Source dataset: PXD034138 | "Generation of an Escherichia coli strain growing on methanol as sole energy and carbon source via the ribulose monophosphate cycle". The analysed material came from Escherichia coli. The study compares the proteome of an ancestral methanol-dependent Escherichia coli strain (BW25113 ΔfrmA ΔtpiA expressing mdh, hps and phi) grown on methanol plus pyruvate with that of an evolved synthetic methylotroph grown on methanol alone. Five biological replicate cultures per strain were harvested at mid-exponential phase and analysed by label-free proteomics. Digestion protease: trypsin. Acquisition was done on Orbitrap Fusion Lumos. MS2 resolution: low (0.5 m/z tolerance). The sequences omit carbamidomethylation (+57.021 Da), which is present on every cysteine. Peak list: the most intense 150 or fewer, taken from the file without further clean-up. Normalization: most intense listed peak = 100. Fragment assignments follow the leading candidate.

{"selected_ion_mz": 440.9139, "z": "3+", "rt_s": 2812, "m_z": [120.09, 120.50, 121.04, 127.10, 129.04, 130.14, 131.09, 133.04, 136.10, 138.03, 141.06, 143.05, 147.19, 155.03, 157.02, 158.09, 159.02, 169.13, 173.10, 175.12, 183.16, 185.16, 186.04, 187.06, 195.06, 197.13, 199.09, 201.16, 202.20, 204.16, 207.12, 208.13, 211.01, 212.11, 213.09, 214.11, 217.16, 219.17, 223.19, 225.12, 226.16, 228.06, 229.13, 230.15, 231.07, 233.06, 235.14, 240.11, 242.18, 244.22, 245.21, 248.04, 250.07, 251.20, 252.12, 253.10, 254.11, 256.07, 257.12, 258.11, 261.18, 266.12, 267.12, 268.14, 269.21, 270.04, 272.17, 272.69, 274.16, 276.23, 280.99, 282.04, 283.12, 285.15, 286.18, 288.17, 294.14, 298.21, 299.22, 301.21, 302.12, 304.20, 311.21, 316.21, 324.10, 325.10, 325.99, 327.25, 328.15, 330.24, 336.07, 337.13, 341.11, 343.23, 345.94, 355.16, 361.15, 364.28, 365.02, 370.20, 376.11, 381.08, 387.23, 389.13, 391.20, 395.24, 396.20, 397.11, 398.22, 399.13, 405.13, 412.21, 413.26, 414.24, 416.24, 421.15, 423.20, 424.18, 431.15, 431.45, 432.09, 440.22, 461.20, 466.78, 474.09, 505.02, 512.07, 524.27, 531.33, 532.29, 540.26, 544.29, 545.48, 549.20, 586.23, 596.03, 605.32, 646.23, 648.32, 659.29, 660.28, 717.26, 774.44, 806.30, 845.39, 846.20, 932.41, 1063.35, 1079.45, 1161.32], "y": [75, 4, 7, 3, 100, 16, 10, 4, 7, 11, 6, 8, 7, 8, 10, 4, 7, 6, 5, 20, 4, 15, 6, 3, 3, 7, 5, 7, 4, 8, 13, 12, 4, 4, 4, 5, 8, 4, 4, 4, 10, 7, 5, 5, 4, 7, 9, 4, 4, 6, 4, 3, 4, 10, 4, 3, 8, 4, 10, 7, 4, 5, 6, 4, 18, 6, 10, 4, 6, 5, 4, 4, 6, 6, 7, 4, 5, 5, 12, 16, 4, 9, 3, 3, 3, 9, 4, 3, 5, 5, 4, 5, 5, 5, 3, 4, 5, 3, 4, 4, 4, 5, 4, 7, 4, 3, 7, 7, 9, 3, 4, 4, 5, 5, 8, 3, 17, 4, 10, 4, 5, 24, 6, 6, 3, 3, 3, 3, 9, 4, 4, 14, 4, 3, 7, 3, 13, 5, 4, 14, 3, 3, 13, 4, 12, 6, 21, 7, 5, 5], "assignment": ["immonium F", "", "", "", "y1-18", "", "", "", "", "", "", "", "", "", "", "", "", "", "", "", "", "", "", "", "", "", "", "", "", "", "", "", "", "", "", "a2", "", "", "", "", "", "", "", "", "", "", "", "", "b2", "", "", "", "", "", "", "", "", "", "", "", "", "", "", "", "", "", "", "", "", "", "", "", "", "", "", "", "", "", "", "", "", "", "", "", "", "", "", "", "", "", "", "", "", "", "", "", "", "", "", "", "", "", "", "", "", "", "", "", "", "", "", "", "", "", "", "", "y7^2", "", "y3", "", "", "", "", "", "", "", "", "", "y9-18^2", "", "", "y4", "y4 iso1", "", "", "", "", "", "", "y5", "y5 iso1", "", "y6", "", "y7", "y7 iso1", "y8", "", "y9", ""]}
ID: IKFSADDIQRK
Est. probability: 99%
Other candidates: none close
Modifications: none
Molecular formula: C58H97N17O18
Precursor error: +0.1 ppm
Intensity explained: 28%
Bond coverage: 7 of 10
Measured neutral mass: 1319.720 Da
Residues whose order the peaks leave open: I1-K2, Q9-K11